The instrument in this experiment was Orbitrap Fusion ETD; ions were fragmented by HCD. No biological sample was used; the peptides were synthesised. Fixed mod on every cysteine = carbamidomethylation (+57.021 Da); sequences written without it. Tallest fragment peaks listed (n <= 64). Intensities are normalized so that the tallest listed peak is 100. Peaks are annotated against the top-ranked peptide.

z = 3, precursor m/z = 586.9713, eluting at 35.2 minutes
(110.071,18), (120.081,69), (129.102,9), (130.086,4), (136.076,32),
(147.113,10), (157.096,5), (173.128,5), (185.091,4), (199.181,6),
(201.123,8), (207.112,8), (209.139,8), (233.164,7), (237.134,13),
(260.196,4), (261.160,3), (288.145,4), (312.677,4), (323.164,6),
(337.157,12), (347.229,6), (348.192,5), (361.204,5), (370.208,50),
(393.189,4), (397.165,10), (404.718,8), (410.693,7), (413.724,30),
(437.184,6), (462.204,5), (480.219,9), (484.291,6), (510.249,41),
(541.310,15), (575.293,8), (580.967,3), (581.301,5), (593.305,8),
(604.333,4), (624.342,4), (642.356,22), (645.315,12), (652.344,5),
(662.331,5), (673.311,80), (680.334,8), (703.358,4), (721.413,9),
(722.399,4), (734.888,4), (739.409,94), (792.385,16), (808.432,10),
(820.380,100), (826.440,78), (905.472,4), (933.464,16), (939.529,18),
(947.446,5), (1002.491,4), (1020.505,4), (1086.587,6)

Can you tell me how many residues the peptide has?
Number of residues: 15.

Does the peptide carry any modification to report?
No, there is none to report.

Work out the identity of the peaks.
147.113 = y1 +K; 260.196 = y2 +L; 347.229 = y3 +S; 484.291 = y4 +H; 541.310 = y5 +G; 642.356 = y6 +T; 739.409 = y7 +P; 370.208 = y7++; 826.440 = y8 +S; 413.724 = y8++; 939.529 = y9 +I; 1086.587 = y10 +F; 237.134 = b2 +HV; 397.165 = b3 +C; 510.249 = b4 +L; 673.311 = b5 +Y; 337.157 = b5++; 820.380 = b6 +F; 410.693 = b6++; 933.464 = b7 +I; 1020.505 = b8 +S; 129.102 = y1-H2O; 130.086 = y1-NH3; 624.342 = y6-H2O; 312.677 = y6-H2O++; 361.204 = y7-H2O++; 808.432 = y8-H2O; 404.718 = y8-H2O++; 1002.491 = b8-H2O; 209.139 = a2; 645.315 = a5; 792.385 = a6; 905.472 = a7; 580.967 = precursor-H2O+++; 157.096 = internal SP-CO; 173.128 = internal IS-CO; 185.091 = internal SP; 201.123 = internal IS; 233.164 = internal FI-CO; 261.160 = internal FI; 348.192 = internal FIS; 393.189 = internal PTGH; 437.184 = internal CLY; 480.219 = internal PTGHS; 593.305 = internal PTGHSL; 110.071 = H immonium; 120.081 = F immonium; 136.076 = Y immonium; 581.301 = precursor-H2O+++ M+1

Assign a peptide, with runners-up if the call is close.
HVCLYFISPTGHSLK (confidence 99%)